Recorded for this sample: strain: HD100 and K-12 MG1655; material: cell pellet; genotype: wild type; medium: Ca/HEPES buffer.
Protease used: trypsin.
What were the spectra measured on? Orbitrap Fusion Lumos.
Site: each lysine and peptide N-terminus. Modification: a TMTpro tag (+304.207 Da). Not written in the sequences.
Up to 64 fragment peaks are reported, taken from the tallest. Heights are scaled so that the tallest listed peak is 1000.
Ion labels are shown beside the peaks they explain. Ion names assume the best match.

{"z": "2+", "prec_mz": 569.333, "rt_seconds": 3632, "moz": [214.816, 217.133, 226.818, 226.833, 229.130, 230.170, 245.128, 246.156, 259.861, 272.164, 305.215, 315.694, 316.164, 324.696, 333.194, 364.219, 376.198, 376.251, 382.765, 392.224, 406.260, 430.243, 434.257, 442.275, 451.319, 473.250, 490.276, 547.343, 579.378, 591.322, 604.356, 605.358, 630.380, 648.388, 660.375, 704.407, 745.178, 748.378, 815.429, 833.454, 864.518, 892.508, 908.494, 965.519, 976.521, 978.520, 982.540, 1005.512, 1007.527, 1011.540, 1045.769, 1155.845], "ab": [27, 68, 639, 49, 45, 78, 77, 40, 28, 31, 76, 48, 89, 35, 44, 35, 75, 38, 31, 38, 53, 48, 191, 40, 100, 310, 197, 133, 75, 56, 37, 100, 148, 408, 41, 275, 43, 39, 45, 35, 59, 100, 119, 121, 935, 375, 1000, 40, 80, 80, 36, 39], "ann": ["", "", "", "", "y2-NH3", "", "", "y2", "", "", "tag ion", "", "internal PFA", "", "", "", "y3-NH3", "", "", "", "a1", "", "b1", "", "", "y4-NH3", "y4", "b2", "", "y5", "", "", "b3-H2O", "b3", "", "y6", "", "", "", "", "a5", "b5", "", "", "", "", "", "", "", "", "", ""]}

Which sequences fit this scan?
ELTPFAR
Assignment confidence: 0.95

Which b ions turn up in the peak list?
b1, b2, b3 and b5.